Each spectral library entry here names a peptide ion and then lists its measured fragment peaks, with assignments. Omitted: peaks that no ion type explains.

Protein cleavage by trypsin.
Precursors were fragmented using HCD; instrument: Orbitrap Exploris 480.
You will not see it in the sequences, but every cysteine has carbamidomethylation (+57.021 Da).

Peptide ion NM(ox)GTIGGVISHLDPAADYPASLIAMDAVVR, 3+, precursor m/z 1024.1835
- 136.076 | 29 "imm(Y)"
- 141.102 | 10 "PA-28 internal"
- 169.097 | 14 "PA internal"
- 173.129 | 11 "IS-28 internal"
- 175.119 | 19 "y1"
- 201.123 | 31 "IS internal"
- 229.118 | 14 "LD internal"
- 238.118 | 9 "PAS-18 internal"
- 256.129 | 10 "PAS internal"
- 262.086 | 31 "b2"
- 355.161 | 18 "DPAA internal"
- 402.144 | 14 "b4-18"
- 420.153 | 12 "b4"
- 444.293 | 23 "y4"
- 515.227 | 8 "b5-18"
- 559.321 | 9 "y5"
- 621.849 | 9 "y12^2"
- 690.362 | 16 "y6"
- 761.398 | 44 "y7"
- 833.400 | 10 "b17^2"
- 874.482 | 42 "y8"
- 987.567 | 15 "y9"
- 1074.598 | 29 "y10"
- 1145.632 | 22 "y11"
- 1242.687 | 100 "y12"
- 1247.637 | 9 "b13-64"
- 1269.651 | 12 "y25^2"
- 1311.637 | 16 "b13"
- 1405.745 | 35 "y13"
- 1520.776 | 12 "y14"
- 1759.917 | 21 "y17"
- 1828.865 | 9 "b18"
Reliability: 99%

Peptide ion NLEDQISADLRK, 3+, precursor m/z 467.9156
- 129.102 | 7 "y1-18"
- 147.113 | 6 "y1"
- 183.113 | 25 "IS-18 internal"
- 200.139 | 72 "a2"
- 201.124 | 10 "IS internal"
- 208.653 | 4 "y3^2"
- 211.108 | 9 "b2-17"
- 215.140 | 5 "LE-28 internal"
- 228.135 | 11 "b2"
- 229.119 | 5 "DL internal"
- 243.135 | 5 "LE internal"
- 244.091 | 26 "DQ internal"
- 303.213 | 5 "y2"
- 345.201 | 14 "y6^2"
- 355.124 | 20 "EDQ-18 internal"
- 357.180 | 11 "b3"
- 373.137 | 16 "EDQ internal"
- 401.745 | 7 "y7^2"
- 416.298 | 48 "y3"
- 456.768 | 9 "y8-18^2"
- 457.258 | 20 "y8-17^2"
- 465.775 | 4 "y8^2"
- 523.287 | 10 "y9^2"
- 523.788 | 11 "y9^2 13C"
- 531.324 | 14 "y4"
- 578.804 | 11 "y10-18^2"
- 579.287 | 14 "y10-17^2"
- 587.804 | 8 "y10^2"
- 602.363 | 29 "y5"
- 671.384 | 6 "y6-18"
- 689.394 | 100 "y6"
- 802.475 | 32 "y7"
- 913.505 | 5 "y8-17"
- 930.547 | 4 "y8"
- 1045.570 | 4 "y9"
Reliability: 99%

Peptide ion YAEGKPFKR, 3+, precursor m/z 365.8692
- 136.076 | 100 "imm(Y)"
- 173.092 | 8 "AE-28 internal"
- 175.119 | 12 "y1"
- 186.124 | 17 "GK internal"
- 201.087 | 4 "AE internal"
- 207.113 | 13 "a2"
- 217.134 | 1 "y3-17^2"
- 235.109 | 3 "b2"
- 245.128 | 2 "PF internal"
- 274.172 | 4 "y4^2"
- 297.155 | 1 "EGK-18 internal"
- 303.214 | 2 "y2"
- 315.169 | 1 "EGK internal"
- 338.220 | 1 "y5^2"
- 422.246 | 4 "y7-18^2"
- 450.275 | 3 "y3"
- 466.769 | 1 "y8^2"
- 530.309 | 1 "y4-17"
- 547.335 | 27 "y4"
- 732.464 | 2 "y6"
Reliability: 99%

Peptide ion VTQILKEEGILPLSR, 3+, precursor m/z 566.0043
- 173.129 | 25 "a2"
- 175.119 | 8 "y1"
- 183.114 | 5 "b2-18"
- 183.149 | 5 "LP-28 internal"
- 201.123 | 14 "b2"
- 211.144 | 3 "LP internal"
- 214.155 | 6 "QI-28 internal"
- 230.113 | 10 "TQ internal"
- 236.647 | 26 "y4^2"
- 242.150 | 7 "QI internal"
- 242.186 | 5 "LK internal"
- 245.124 | 2 "y2-17"
- 262.151 | 6 "y2"
- 293.191 | 4 "y5^2"
- 311.171 | 9 "b3-18"
- 329.183 | 7 "b3"
- 343.198 | 5 "TQI internal"
- 375.234 | 9 "y3"
- 442.267 | 8 "b4"
- 444.212 | 3 "KEEG internal"
- 454.276 | 3 "y4-18"
- 455.263 | 6 "y4-17"
- 472.287 | 100 "y4"
- 555.351 | 3 "b5"
- 571.333 | 10 "y10^2"
- 585.373 | 24 "y5"
- 627.872 | 6 "y11^2"
- 684.416 | 5 "y12^2"
- 698.463 | 4 "y6"
- 739.437 | 7 "y13-18^2"
- 739.937 | 12 "y13-17^2"
- 755.477 | 18 "y7"
- 798.970 | 6 "y14^2"
- 812.490 | 3 "b7"
- 884.520 | 12 "y8"
- 995.550 | 3 "y9-18"
- 998.550 | 13 "b9"
- 1013.563 | 26 "y9"
- 1111.643 | 4 "b10"
- 1141.662 | 10 "y10"
- 1254.737 | 5 "y11"
Reliability: 99%

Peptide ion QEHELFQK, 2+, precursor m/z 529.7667
- 120.081 | 33 "imm(F)"
- 129.102 | 100 "y1-18"
- 130.086 | 31 "y1-17"
- 147.113 | 40 "y1"
- 230.113 | 10 "a2"
- 240.097 | 11 "b2-18"
- 241.082 | 10 "b2-17"
- 257.161 | 10 "y2-18"
- 258.144 | 28 "y2-17"
- 275.171 | 10 "y2"
- 378.141 | 18 "b3-17"
- 401.216 | 18 "y6^2"
- 422.240 | 12 "y3"
- 506.198 | 12 "b4-18"
- 507.184 | 33 "b4-17"
- 520.762 | 30 "parent-18^2"
- 521.255 | 38 "parent-17^2"
- 535.323 | 11 "y4"
- 619.282 | 18 "b5-18"
- 620.268 | 37 "b5-17"
- 637.295 | 9 "b5"
- 664.368 | 13 "y5"
- 766.351 | 14 "b6-18"
- 767.341 | 16 "b6-17"
- 801.424 | 18 "y6"
Reliability: 99%

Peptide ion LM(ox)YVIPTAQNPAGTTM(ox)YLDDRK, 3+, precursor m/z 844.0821
- 129.102 | 10 "y1-18"
- 136.076 | 21 "imm(Y)"
- 197.128 | 14 "b2-64"
- 261.127 | 100 "b2"
- 303.213 | 22 "y2"
- 360.192 | 10 "b3-64"
- 398.204 | 22 "PTAQ internal"
- 410.172 | 24 "M(ox)YV internal"
- 418.240 | 23 "y3"
- 424.189 | 67 "b3"
- 512.245 | 24 "PTAQN internal"
- 636.347 | 10 "b5"
- 692.333 | 17 "y12^2"
- 809.416 | 11 "y6"
- 915.955 | 40 "y17-64^2"
- 938.949 | 10 "y17-18^2"
- 939.447 | 19 "y17-17^2"
- 947.952 | 77 "y17^2"
- 972.497 | 12 "y18-64^2"
- 1004.497 | 18 "y18^2"
- 1151.570 | 11 "y10-64"
- 1215.560 | 25 "y10"
- 1286.604 | 10 "y11"
- 1319.657 | 34 "y12-64"
- 1383.660 | 61 "y12"
- 1433.695 | 11 "y13-64"
- 1497.702 | 17 "y13"
- 1498.693 | 18 "y13 13C"
Reliability: 99%